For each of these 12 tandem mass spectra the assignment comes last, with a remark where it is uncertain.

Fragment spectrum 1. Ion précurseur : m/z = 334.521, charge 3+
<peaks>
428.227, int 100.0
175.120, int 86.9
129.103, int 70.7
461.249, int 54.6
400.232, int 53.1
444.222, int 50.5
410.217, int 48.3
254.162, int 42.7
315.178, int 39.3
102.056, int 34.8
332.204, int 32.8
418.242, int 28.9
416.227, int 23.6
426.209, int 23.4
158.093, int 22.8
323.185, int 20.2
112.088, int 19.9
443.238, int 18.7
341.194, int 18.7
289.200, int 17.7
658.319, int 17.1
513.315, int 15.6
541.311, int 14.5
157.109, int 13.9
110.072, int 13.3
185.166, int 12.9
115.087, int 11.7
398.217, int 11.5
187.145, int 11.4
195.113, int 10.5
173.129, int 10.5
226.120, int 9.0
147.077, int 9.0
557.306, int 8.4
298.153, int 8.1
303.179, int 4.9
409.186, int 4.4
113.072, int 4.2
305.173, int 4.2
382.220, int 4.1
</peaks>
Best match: RPSSLER[Deamidated]R
Probability correct: 90%
PTMs: citrullination on R7; Species: Homo sapiens
Ions assigned: immonium E at 102.056 | immonium R-NH3 at 112.088 | y1-H2O at 157.109 | y1-NH3 at 158.093 | y1 at 175.120 | b2 at 254.162 | y2-NH3 at 315.178 | b3-H2O at 323.185 | y2 at 332.204 | b3 at 341.194 | a4 at 400.232 | b4-H2O at 410.217 | b4 at 428.227 | y3-H2O at 443.238 | y3-NH3 at 444.222 | y3 at 461.249 | a5 at 513.315 | b5 at 541.311 | y4-NH3 at 557.306

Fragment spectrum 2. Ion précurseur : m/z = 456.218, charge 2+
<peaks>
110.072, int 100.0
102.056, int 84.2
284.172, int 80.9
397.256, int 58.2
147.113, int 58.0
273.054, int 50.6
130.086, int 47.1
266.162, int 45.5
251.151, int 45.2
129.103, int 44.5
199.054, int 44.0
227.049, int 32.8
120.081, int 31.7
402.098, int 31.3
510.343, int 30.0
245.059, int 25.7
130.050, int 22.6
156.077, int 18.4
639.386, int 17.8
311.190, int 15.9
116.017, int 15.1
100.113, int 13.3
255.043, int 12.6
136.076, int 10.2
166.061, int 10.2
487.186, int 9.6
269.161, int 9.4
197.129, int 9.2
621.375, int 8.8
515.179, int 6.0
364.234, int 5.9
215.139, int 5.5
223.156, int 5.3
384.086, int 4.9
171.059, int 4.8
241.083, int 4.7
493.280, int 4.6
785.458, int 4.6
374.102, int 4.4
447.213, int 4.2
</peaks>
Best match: C[Pyro-carbamidomethyl]EEILHK
Probability correct: 75%
Alternatives: other, probability 25%
Ions assigned: immonium E at 102.056 | immonium H at 110.072 | a1 at 116.017 | y1-H2O at 129.103 | y1-NH3 at 130.086 | y1 at 147.113 | internal-LH-CO at 223.156 | a2 at 245.059 | internal-LH at 251.151 | b2-H2O at 255.043 | y2-H2O at 266.162 | b2 at 273.054 | y2 at 284.172 | y5-H2O++ at 311.190 | internal-ILH at 364.234 | a3 at 374.102 | b3-H2O at 384.086 | y3 at 397.256 | b3 at 402.098 | p-H2O++ at 447.213 | a4 at 487.186 | internal-EILH at 493.280 | y4 at 510.343 | b4 at 515.179 | y5-H2O at 621.375 | y5 at 639.386

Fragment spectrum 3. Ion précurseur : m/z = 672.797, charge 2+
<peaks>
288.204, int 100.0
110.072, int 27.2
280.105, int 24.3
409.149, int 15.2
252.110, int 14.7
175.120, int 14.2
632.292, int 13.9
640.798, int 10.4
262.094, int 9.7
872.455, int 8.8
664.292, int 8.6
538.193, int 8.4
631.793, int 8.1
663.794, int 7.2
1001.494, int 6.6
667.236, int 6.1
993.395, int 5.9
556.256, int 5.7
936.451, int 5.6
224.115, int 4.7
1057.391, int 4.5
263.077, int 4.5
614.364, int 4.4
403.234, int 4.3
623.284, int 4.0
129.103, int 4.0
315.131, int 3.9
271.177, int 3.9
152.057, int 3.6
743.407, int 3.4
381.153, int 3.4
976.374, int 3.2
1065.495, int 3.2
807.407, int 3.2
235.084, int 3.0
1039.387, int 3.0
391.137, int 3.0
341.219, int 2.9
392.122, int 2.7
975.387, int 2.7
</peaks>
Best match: [Formyl]-NHEEEM[Oxidation]KDLR
Probability correct: 90%
PTMs: formylation on the N-terminus and oxidation on M6; Species: Homo sapiens
Ions assigned: immonium H at 110.072 | y1 at 175.120 | a2 at 252.110 | b2-H2O at 262.094 | b2-NH3 at 263.077 | y2-NH3 at 271.177 | b2 at 280.105 | y2 at 288.204 | a3 at 381.153 | b3-H2O at 391.137 | b3-NH3 at 392.122 | y3 at 403.234 | b3 at 409.149 | b4 at 538.193 | y5-CH4SO at 614.364 | p-CH4SO++ at 640.798 | p-H2O++ at 663.794 | p-NH3++ at 664.292 | b5 at 667.236 | y6-CH4SO at 743.407 | y6 at 807.407 | y7-CH4SO at 872.455 | y7 at 936.451 | b8-CH4SO at 993.395 | y8-CH4SO at 1001.494 | b8-H2O at 1039.387 | b8 at 1057.391 | y8 at 1065.495

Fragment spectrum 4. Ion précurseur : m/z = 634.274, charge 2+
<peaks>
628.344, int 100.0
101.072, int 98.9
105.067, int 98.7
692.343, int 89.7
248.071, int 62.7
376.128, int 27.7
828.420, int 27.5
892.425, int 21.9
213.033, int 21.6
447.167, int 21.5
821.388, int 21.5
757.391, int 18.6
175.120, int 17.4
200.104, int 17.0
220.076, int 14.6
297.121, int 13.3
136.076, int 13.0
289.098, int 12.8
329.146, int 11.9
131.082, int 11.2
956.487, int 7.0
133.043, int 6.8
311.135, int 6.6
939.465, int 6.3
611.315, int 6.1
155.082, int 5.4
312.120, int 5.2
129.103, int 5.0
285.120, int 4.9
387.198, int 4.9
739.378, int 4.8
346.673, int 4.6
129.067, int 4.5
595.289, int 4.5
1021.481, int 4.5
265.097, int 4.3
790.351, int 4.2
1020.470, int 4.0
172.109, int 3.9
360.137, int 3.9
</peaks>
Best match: SC[Carbamidomethyl]QAQ[Deamidated]PTTM[Oxidation]AR
Probability correct: 98%
PTMs: carbamidomethylation on C2, deamidation on Q5 and oxidation on M9; Species: Bos taurus
Ions assigned: immonium Q at 101.072 | immonium C(cam) at 133.043 | y1 at 175.120 | a2 at 220.076 | b2 at 248.071 | internal-QAQ[Deamidated] at 329.146 | y6++ at 346.673 | internal-C[Carbamidomethyl]QA at 360.137 | b3 at 376.128 | b4 at 447.167 | y5 at 595.289 | y6-CH4SO at 628.344 | y6 at 692.343 | y7-CH4SO at 757.391 | y7 at 821.388 | y8-CH4SO at 828.420 | y8 at 892.425 | y9-CH4SO at 956.487 | y9 at 1020.470 | y9 isotope at 1021.481

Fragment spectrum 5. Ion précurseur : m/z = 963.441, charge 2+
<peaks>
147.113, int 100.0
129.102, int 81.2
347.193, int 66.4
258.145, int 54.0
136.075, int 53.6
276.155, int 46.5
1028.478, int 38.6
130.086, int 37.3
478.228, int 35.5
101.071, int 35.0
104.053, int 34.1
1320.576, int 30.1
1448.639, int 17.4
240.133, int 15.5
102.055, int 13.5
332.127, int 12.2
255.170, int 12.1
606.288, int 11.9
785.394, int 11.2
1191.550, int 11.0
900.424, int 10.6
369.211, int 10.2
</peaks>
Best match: [Formyl]-ILNEMRDQYEQMAEK
Probability correct: 85%
Alternatives: other, probability 15%
PTMs: formylation on the N-terminus; Species: Homo sapiens
Ions assigned: immonium Q at 101.071 | immonium E at 102.055 | immonium M at 104.053 | y1-H2O at 129.102 | y1-NH3 at 130.086 | immonium Y at 136.075 | y1 at 147.113 | b2 at 255.170 | y2-H2O at 258.145 | y2 at 276.155 | internal-MAE at 332.127 | y3 at 347.193 | b3 at 369.211 | y4 at 478.228 | y5 at 606.288 | b6 at 785.394 | b7 at 900.424 | b8 at 1028.478 | b9 at 1191.550 | b10 at 1320.576 | b11 at 1448.639

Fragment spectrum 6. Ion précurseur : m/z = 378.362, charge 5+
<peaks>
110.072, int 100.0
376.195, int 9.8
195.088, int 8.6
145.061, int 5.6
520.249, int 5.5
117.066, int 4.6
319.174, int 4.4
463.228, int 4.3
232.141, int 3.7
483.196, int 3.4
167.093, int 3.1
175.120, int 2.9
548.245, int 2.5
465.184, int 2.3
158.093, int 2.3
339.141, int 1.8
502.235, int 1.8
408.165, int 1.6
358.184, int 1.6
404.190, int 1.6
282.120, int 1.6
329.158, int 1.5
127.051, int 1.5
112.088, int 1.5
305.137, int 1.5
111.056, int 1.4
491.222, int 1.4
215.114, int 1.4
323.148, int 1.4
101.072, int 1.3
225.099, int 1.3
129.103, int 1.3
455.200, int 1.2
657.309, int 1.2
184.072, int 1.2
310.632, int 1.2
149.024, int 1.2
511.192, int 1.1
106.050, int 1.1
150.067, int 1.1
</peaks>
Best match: HGSGSGHSSS[Formyl]HGQHGSGSGR
Probability correct: 10%
Alternatives: HGSGSGHS[Formyl]SSHGQHGSGSGR, probability 10%; HGSGSGHSS[Formyl]SHGQHGSGSGR, probability 10%; other, probability 70%
The peaks do not settle the modification site.
Ions assigned, taking the likeliest candidate: immonium Q at 101.072 | immonium H at 110.072 | immonium R-NH3 at 112.088 | internal-GS-CO at 117.066 | internal-GS-H2O at 127.051 | internal-GS at 145.061 | y1-NH3 at 158.093 | a2 at 167.093 | y1 at 175.120 | b2 at 195.088 | y2-NH3 at 215.114 | internal-HS at 225.099 | y2 at 232.141 | b3 at 282.120 | b7++ at 310.632 | y3 at 319.174 | internal-HGQ at 323.148 | y7++ at 329.158 | b4 at 339.141 | y4-H2O at 358.184 | y4 at 376.195 | b5-H2O at 408.165 | a6 at 455.200 | y5 at 463.228 | b6-H2O at 465.184 | b6 at 483.196 | y6-H2O at 502.235 | y6 at 520.249 | y7 at 657.309

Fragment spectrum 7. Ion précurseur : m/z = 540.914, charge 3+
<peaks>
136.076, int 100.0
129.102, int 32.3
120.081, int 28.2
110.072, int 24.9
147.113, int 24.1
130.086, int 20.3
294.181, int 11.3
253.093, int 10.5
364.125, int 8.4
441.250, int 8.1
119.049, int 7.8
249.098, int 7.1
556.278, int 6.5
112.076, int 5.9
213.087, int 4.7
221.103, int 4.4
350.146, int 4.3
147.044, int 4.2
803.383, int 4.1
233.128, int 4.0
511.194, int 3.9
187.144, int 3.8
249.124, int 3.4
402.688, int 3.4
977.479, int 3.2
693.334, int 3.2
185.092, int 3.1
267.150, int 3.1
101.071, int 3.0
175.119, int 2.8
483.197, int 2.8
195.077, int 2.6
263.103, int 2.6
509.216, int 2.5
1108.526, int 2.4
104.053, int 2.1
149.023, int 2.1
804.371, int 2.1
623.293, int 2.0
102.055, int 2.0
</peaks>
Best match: YPDHMK[Formyl]QHDFFK
Probability correct: 90%
PTMs: formylation on K6; Species: Aequorea victoria
Ions assigned: immonium Q at 101.071 | immonium M at 104.053 | immonium H at 110.072 | immonium F at 120.081 | y1-H2O at 129.102 | y1-NH3 at 130.086 | immonium Y at 136.076 | y1 at 147.113 | internal-PD-CO at 185.092 | internal-PD at 213.087 | a2 at 233.128 | internal-DH at 253.093 | internal-DF at 263.103 | y2 at 294.181 | internal-PDH at 350.146 | y6-NH3++ at 402.688 | y3 at 441.250 | y4 at 556.278 | y9++ at 623.293 | y5 at 693.334 | y6-H2O at 803.383 | y6-NH3 at 804.371 | y7 at 977.479 | y8 at 1108.526

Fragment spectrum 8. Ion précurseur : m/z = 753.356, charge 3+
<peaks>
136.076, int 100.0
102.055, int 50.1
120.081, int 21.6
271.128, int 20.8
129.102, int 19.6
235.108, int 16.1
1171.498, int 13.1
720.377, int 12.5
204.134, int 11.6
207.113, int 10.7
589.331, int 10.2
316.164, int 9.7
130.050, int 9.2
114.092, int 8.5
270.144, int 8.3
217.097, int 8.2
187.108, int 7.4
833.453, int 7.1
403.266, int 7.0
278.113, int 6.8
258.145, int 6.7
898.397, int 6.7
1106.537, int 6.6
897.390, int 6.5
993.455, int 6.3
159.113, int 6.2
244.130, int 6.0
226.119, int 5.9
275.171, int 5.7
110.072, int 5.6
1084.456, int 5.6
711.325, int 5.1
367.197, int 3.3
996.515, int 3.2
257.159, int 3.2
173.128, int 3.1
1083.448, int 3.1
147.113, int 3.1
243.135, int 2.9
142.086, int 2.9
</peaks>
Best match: [Formyl]-LEYNYNSHNVYIMADKQK
Probability correct: 85%
Alternatives: other, probability 15%
PTMs: formylation on the N-terminus; Species: Aequorea victoria
Ions assigned: immonium E at 102.055 | immonium H at 110.072 | a1 at 114.092 | y1-H2O at 129.102 | immonium Y at 136.076 | b1 at 142.086 | y1 at 147.113 | a2 at 243.135 | internal-DK at 244.130 | y2-H2O at 257.159 | y2-NH3 at 258.145 | b2 at 271.128 | y2 at 275.171 | internal-YN at 278.113 | y3 at 403.266 | y5 at 589.331 | y6 at 720.377 | y7 at 833.453 | y8 at 996.515

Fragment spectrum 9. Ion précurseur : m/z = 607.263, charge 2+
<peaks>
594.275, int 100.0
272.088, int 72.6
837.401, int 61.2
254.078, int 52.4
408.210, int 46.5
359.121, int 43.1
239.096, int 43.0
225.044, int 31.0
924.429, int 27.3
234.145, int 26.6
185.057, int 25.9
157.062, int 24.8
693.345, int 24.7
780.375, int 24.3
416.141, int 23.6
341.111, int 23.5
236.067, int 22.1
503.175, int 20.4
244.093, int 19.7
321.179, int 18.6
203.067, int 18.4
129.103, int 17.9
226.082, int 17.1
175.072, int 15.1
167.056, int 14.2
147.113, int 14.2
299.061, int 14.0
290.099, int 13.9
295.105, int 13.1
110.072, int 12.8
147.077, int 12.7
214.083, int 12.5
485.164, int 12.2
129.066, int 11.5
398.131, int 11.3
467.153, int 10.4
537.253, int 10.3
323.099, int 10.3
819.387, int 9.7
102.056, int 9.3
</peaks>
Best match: [Formyl]-SSSSGSVGESSSK
Probability correct: 80%
Alternatives: other, probability 20%
Ions assigned: immonium E at 102.056 | y1-H2O at 129.103 | y1 at 147.113 | a2 at 175.072 | b2-H2O at 185.057 | b2 at 203.067 | y2 at 234.145 | b3-H2O at 272.088 | b3 at 290.099 | y3 at 321.179 | b4-H2O at 359.121 | y4 at 408.210 | b5-H2O at 416.141 | b6-H2O at 503.175 | y5 at 537.253 | y6 at 594.275 | y7 at 693.345 | y8 at 780.375 | y9-H2O at 819.387 | y9 at 837.401 | y10 at 924.429

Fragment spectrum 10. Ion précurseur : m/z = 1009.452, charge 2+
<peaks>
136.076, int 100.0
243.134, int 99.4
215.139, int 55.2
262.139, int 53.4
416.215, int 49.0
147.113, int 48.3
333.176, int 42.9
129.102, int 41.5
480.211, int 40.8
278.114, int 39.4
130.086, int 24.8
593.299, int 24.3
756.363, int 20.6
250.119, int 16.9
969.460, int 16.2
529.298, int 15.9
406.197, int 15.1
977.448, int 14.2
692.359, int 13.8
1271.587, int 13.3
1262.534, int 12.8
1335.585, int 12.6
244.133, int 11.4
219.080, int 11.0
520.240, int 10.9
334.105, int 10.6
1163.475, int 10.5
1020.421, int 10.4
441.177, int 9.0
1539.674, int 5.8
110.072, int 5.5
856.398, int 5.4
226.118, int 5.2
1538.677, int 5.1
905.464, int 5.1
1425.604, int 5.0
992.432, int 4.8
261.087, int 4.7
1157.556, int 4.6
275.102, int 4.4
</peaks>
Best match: LEYNYNS[Formyl]HNVYIM[Oxidation]ADK
Probability correct: 85%
Alternatives: other, probability 15%
PTMs: formylation on S7 and oxidation on M13; Species: Aequorea victoria
Ions assigned: immonium H at 110.072 | y1-H2O at 129.102 | y1-NH3 at 130.086 | immonium Y at 136.076 | y1 at 147.113 | a2 at 215.139 | internal-M[Oxidation]A at 219.080 | b2 at 243.134 | internal-YN-CO at 250.119 | y2 at 262.139 | internal-YN at 278.114 | y3 at 333.176 | internal-M[Oxidation]AD at 334.105 | b3 at 406.197 | y4-CH4SO at 416.215 | internal-YNY at 441.177 | y4 at 480.211 | b4 at 520.240 | y5-CH4SO at 529.298 | y5 at 593.299 | y6-CH4SO at 692.359 | y6 at 756.363 | y8 at 969.460 | p-CH4SO++ at 977.448 | y10-CH4SO at 1157.556 | b9 at 1163.475 | b10 at 1262.534 | y11 at 1335.585 | b11 at 1425.604 | b12 at 1538.677 | b12 isotope at 1539.674

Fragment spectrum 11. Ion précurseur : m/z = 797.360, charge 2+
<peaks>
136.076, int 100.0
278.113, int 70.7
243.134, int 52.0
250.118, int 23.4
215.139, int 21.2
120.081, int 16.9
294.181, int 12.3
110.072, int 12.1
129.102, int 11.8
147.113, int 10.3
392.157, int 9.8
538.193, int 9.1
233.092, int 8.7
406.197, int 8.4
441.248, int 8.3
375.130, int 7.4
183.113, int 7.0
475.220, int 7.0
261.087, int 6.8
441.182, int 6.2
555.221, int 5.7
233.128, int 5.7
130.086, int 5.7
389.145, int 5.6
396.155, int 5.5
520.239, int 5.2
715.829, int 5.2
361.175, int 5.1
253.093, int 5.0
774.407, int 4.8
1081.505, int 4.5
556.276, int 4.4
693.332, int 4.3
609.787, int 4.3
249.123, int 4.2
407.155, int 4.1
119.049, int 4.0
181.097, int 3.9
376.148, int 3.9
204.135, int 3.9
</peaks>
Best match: YPDHMKQ[Deamidated]HDFFK
Probability correct: 90%
PTMs: deamidation on Q7; Species: Aequorea victoria
Ions assigned: immonium H at 110.072 | immonium F at 120.081 | y1-H2O at 129.102 | y1-NH3 at 130.086 | immonium Y at 136.076 | y1 at 147.113 | a2 at 233.128 | y2 at 294.181 | b3 at 376.148 | y3 at 441.248 | y4 at 556.276 | y9++ at 609.787 | y5 at 693.332 | y11++ at 715.829 | y8 at 1081.505

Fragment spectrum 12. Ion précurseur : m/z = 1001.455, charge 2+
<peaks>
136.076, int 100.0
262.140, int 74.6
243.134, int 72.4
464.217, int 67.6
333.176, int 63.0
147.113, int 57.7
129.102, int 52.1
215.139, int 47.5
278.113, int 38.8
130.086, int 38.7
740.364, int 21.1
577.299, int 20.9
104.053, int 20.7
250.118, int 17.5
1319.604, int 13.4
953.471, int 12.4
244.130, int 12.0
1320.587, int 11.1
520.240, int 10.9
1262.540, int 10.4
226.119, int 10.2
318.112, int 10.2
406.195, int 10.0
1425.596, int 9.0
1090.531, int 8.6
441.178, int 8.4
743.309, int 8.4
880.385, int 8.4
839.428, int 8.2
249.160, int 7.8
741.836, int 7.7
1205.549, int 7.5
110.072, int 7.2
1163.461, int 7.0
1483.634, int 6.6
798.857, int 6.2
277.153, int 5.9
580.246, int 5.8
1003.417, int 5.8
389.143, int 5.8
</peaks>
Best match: LEYNYNS[Formyl]HNVYIMADK
Probability correct: 90%
PTMs: formylation on S7; Species: Aequorea victoria
Ions assigned: immonium M at 104.053 | immonium H at 110.072 | y1-H2O at 129.102 | y1-NH3 at 130.086 | immonium Y at 136.076 | y1 at 147.113 | a2 at 215.139 | b2 at 243.134 | y2-H2O at 244.130 | internal-YI-CO at 249.160 | internal-YN-CO at 250.118 | y2 at 262.140 | internal-YI at 277.153 | internal-YN at 278.113 | internal-MAD at 318.112 | y3 at 333.176 | b3 at 406.195 | internal-YNY at 441.178 | y4 at 464.217 | b4 at 520.240 | y5 at 577.299 | y6 at 740.364 | y12++ at 741.836 | y13++ at 798.857 | y7 at 839.428 | y14++ at 880.385 | y8 at 953.471 | y9 at 1090.531 | b9 at 1163.461 | y10 at 1205.549 | b10 at 1262.540 | y11 at 1319.604 | b11 at 1425.596

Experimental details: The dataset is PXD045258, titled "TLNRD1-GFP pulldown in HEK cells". Organism of origin: Homo sapiens. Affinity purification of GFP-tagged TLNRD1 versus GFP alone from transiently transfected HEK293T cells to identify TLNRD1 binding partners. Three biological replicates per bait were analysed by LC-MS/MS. Experimental condition: strain: HEK293T; material: cell lysate; genotype: transient expression of GFP; treatment: GFP bait (control); medium: DMEM with 10% fetal bovine serum; extract: GFP-Trap pulldown. Digestion was done with trypsin. Fragmentation: HCD; instrument: Orbitrap Fusion Lumos.